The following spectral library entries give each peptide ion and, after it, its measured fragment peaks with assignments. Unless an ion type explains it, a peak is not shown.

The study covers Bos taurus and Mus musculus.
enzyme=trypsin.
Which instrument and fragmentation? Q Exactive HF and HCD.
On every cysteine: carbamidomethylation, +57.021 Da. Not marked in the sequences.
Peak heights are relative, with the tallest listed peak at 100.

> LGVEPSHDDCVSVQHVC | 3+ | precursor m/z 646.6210
#1 (143.118,26%) "a2"
#2 (171.112,57%) "b2"
#3 (179.048,46%) "y1"
#4 (270.181,37%) "b3"
#5 (278.116,37%) "y2"
#6 (365.189,23%) "internal-VQH"
#7 (399.225,15%) "b4"
#8 (415.175,100%) "y3"
#9 (437.176,22%) "internal-PSHD"
#10 (452.223,28%) "internal-SVQH"
#11 (525.219,21%) "y4-H2O"
#12 (526.208,36%) "y4-NH3"
#13 (543.232,31%) "y4"
#14 (552.204,29%) "internal-PSHDD"
#15 (642.298,18%) "y5"
#16 (678.274,27%) "y11^2"
#17 (712.231,24%) "internal-PSHDDC"
#18 (729.332,60%) "y6"
#19 (770.316,65%) "y13^2"
#20 (825.826,24%) "y14-H2O^2"
#21 (828.398,19%) "y7"
#22 (912.884,17%) "y16^2"
#23 (1103.456,23%) "y9"
#24 (1110.455,18%) "b10"
#25 (1218.485,40%) "y10"
Chance of being right: 0.99

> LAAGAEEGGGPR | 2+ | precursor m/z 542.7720
#1 (84.045,12%) "imm. E-H2O"
#2 (86.097,100%) "imm. L/I"
#3 (102.055,15%) "imm. E"
#4 (157.134,59%) "a2"
#5 (175.119,31%) "y1"
#6 (185.128,82%) "b2"
#7 (200.102,18%) "internal-AAG"
#8 (272.171,34%) "y2"
#9 (443.235,36%) "y5"
#10 (701.319,27%) "y7"
#11 (772.358,20%) "y8"
#12 (829.378,51%) "y9"
#13 (900.422,69%) "y10"
#14 (971.460,14%) "y11"
Chance of being right: 0.99

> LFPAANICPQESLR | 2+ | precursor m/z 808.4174
#1 (120.081,35%) "imm. F"
#2 (133.043,3%) "imm. C(cam)"
#3 (141.102,33%) "internal-PA-CO"
#4 (169.097,53%) "internal-PA"
#5 (175.119,17%) "y1"
#6 (186.087,7%) "internal-AN"
#7 (200.138,6%) "internal-NI-CO"
#8 (228.133,5%) "internal-NI"
#9 (233.165,32%) "a2"
#10 (240.134,36%) "internal-PAA"
#11 (257.123,6%) "internal-AAN"
#12 (261.160,15%) "b2"
#13 (288.201,3%) "y2"
#14 (299.171,6%) "internal-ANI"
#15 (354.177,46%) "internal-PAAN"
#16 (358.207,3%) "b3"
#17 (375.237,12%) "y3"
#18 (445.208,3%) "y7^2"
#19 (467.262,20%) "internal-PAANI"
#20 (504.276,4%) "y4"
#21 (597.303,3%) "b6-NH3"
#22 (669.823,5%) "y12-NH3^2"
#23 (678.339,11%) "y12^2"
#24 (712.363,5%) "y6-NH3"
#25 (729.389,87%) "y6"
#26 (889.419,100%) "y7"
#27 (1002.503,36%) "y8"
#28 (1116.548,44%) "y9"
#29 (1187.584,47%) "y10"
#30 (1241.609,3%) "b11"
#31 (1258.627,27%) "y11"
#32 (1355.671,34%) "y12"
Chance of being right: 0.99

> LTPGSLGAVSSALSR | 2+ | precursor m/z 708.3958
#1 (175.119,75%) "y1"
#2 (242.113,33%) "internal-PGS"
#3 (533.306,19%) "y5"
#4 (601.333,34%) "y13^2"
#5 (620.337,46%) "y6"
#6 (719.396,33%) "y7"
#7 (790.446,28%) "y8"
#8 (847.457,100%) "y9"
#9 (960.541,26%) "y10"
#10 (1047.584,18%) "y11"
#11 (1104.600,38%) "y12"
#12 (1201.654,37%) "y13"
Chance of being right: 0.99

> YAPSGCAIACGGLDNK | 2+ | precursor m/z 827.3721
#1 (129.103,27%) "y1-H2O"
#2 (136.076,59%) "imm. Y"
#3 (157.097,21%) "internal-PS-CO"
#4 (185.092,25%) "internal-PS"
#5 (207.113,40%) "a2"
#6 (224.103,18%) "internal-PSG-H2O"
#7 (228.135,9%) "internal-GGL"
#8 (232.074,7%) "internal-CA"
#9 (235.109,11%) "b2"
#10 (242.114,13%) "internal-PSG"
#11 (261.157,37%) "y2"
#12 (289.098,9%) "internal-GCA"
#13 (345.159,8%) "internal-CAI"
#14 (376.181,14%) "y3"
#15 (402.146,20%) "internal-PSGC"
#16 (473.180,37%) "internal-PSGCA"
#17 (546.288,15%) "y5"
#18 (586.267,26%) "internal-PSGCAI"
#19 (603.311,41%) "y6"
#20 (701.309,7%) "y14-H2O^2"
#21 (710.323,28%) "y14^2"
#22 (746.305,8%) "y7-NH3"
#23 (763.337,46%) "y7"
#24 (834.377,100%) "y8"
#25 (947.457,48%) "y9"
#26 (1018.501,35%) "y10"
#27 (1178.541,11%) "y11"
#28 (1235.557,34%) "y12"
#29 (1322.588,24%) "y13"
#30 (1419.635,22%) "y14"
Chance of being right: 0.99